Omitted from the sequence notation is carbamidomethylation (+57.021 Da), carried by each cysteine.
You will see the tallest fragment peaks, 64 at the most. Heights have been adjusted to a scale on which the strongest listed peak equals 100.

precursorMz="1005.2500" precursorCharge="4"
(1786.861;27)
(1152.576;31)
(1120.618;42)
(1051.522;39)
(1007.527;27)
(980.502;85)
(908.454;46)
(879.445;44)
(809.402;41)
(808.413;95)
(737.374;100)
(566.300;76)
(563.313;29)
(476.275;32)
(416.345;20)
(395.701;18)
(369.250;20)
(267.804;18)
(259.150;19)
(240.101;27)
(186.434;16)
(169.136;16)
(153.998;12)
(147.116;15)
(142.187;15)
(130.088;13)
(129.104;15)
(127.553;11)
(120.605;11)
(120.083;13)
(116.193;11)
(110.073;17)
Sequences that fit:
1. AEREIVRDIKEKLCYVALDFEQEMATAASSSSLEK with an M+1 precursor, unlikely, 35%
2. AEREIVRDIKEKLCYVALDFEQ(deam)EMATAASSSSLEK, unlikely, 20%
Neutral mass: 4016.971 Da (M+1 peak)
Annotated peaks (best match):
mz,ion
120.08,imm. F
129.10,y1-H2O
130.09,y1-NH3
147.12,y1
395.70,y8-H2O(2+)
476.28,y4
563.31,y5
737.37,y7
808.41,y8
879.45,y9
980.50,y10
1051.52,y11

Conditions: Source organism: Homo sapiens. Which fragmentation method? HCD.